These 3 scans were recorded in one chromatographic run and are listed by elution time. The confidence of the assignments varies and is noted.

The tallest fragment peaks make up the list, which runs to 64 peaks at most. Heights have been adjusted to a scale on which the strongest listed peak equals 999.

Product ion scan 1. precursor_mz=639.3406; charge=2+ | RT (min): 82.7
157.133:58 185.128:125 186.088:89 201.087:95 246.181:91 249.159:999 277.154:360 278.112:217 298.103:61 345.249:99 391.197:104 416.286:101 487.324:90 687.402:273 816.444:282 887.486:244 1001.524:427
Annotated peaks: no assignments
Proposed sequence: unidentified
Measured neutral mass: 1276.667 Da

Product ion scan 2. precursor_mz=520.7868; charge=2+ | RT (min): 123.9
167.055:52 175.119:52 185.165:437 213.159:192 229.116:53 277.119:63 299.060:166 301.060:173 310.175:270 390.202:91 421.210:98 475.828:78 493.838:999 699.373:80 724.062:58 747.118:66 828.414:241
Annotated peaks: no assignments
Proposed sequence: not identified
Measured neutral mass: 1039.559 Da

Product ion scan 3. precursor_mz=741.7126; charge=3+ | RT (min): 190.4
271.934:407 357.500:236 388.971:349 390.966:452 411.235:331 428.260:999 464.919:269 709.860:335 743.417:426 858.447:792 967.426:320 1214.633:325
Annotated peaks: 428.260 -> y4, 743.417 -> y7, 858.447 -> y8, 967.426 -> b9, 411.235 -> y4-NH3
Proposed sequence: SVHEPMQTGITAIDAMIPVGR, 60%
Measured neutral mass: 2222.116 Da

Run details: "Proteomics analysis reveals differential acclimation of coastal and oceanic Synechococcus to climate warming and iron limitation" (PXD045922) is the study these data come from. Sample conditions: organism: Synechococcus sp; material: cells; medium: Aquil synthetic seawater. Protease for the digest: trypsin. The instrument was Q Exactive.